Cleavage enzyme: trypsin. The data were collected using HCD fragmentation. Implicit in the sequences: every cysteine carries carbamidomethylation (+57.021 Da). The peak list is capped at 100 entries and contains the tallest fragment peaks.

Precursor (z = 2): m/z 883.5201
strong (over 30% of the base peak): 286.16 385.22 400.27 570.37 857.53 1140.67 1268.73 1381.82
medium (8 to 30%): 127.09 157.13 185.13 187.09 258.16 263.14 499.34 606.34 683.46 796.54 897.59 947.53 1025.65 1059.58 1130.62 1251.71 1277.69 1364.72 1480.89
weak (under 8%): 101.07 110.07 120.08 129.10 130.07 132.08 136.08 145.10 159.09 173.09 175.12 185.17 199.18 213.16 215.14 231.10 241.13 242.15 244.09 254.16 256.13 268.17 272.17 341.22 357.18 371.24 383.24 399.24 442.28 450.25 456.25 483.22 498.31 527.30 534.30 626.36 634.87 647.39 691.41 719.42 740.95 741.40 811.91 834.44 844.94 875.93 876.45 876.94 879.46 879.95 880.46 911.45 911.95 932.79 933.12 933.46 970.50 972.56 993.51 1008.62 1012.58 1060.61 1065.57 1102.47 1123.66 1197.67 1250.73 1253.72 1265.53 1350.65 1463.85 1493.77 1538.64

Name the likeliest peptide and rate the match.
VWVLQDQTLIAVPRK
Confidence: 0.99

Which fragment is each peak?
* 101.07 = immonium Q
* 129.10 = y1-H2O+
* 157.13 = int(IA-CO)
* 159.09 = immonium W
* 185.13 = int(IA)
* 185.17 = int(VL-CO)
* 213.16 = int(VL)
* 215.14 = int(TL)
* 242.15 = int(LQ)
* 244.09 = int(QD)
* 254.16 = int(PR)
* 258.16 = a2+
* 268.17 = int(AVP)
* 286.16 = b2+
* 341.22 = int(VLQ)
* 357.18 = int(LQD)
* 383.24 = y3-NH3+
* 385.22 = b3+
* 399.24 = int(WVL)
* 400.27 = y3+
* 456.25 = int(VLQD)
* 498.31 = b4+
* 499.34 = y4+
* 527.30 = int(WVLQ)
* 570.37 = y5+
* 626.36 = b5+
* 634.87 = y11++
* 683.46 = y6+
* 691.41 = y12++
* 740.95 = y13++
* 741.40 = b6+
* 796.54 = y7+
* 897.59 = y8+
* 970.50 = b8+
* 1008.62 = y9-NH3+
* 1025.65 = y9+
* 1065.57 = b9-H2O+
* 1123.66 = y10-NH3+
* 1140.67 = y10+
* 1250.73 = y11-H2O+
* 1251.71 = y11-NH3+
* 1268.73 = y11+
* 1381.82 = y12+
* 1480.89 = y13+

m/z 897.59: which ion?
The ion y8+ gives the peak at m/z 897.59; it corresponds to the last 8 residues (TLIAVPRK), charge 1+.

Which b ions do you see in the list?
b2, b3, b4, b5, b6 and b8.

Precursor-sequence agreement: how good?
The error is +0.3 ppm, given a calculated m/z of 883.5198.

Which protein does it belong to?
Interleukin-36 alpha (IL36A, Q9UHA7), residues 22 to 36.